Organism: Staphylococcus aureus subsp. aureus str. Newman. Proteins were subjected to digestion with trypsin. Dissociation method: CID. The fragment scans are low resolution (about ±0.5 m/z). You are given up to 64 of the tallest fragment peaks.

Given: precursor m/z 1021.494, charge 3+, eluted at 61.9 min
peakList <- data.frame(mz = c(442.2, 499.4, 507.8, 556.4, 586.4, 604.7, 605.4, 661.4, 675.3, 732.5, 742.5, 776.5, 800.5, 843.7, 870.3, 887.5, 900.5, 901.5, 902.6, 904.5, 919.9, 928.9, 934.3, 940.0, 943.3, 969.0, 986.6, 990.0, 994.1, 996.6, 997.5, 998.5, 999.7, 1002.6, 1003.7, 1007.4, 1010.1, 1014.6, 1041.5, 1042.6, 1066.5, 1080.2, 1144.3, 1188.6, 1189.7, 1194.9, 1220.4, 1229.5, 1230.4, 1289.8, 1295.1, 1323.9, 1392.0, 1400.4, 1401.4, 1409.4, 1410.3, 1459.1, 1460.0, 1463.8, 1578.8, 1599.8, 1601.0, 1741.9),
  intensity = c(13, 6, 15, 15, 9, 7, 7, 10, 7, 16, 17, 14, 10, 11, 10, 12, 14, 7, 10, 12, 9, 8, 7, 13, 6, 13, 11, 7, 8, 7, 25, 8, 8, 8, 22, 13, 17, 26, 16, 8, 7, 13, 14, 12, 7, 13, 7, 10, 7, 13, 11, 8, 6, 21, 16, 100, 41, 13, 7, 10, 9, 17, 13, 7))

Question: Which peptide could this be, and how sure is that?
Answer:
- RGVEYHSANPPLYDSSTFHQTSLGGDVK 99%

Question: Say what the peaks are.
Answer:
442.2  b4+
507.8  b9++
556.4  b10++
604.7  b11++
605.4  b5+
661.4  b12++
675.3  y7+
732.5  y14++
742.5  b6+
776.5  y8+
800.5  b14++
887.5  b16++ or y9-NH3+
900.5  b8+
901.5  b8+ isotope
904.5  y9+
928.9  b17-H2O++
940.0  b26+++
986.6  a9+
996.6  b9-H2O+
997.5  b9-NH3+
998.5  b9-NH3+ isotope
1002.6  b18-H2O++
1014.6  b9+
1041.5  y10+
1042.6  y10+ isotope
1080.2  b19++
1144.3  b20++
1188.6  y11+
1189.7  y11+ isotope
1194.9  b21++
1289.8  y12+
1295.1  b23++
1400.4  b26-H2O++
1409.4  b26++
1459.1  b27++
1463.8  y14+
1578.8  y15+
1599.8  b14+
1601.0  b14+ isotope
1741.9  y16+

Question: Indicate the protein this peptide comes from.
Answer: cysteine-S-conjugate beta-lyase (NWMN_0350, A0A0H3K6W7), residues 15 to 42.

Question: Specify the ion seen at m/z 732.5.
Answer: The peak at m/z 732.5 is assigned to y14++, which represents the last 14 residues (SSTFHQTSLGGDVK), charge 2+.

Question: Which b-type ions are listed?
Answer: b4, b5, b6, b8, b9, b10, b11, b12, b14, b19, b20, b21, b23, b26 and b27.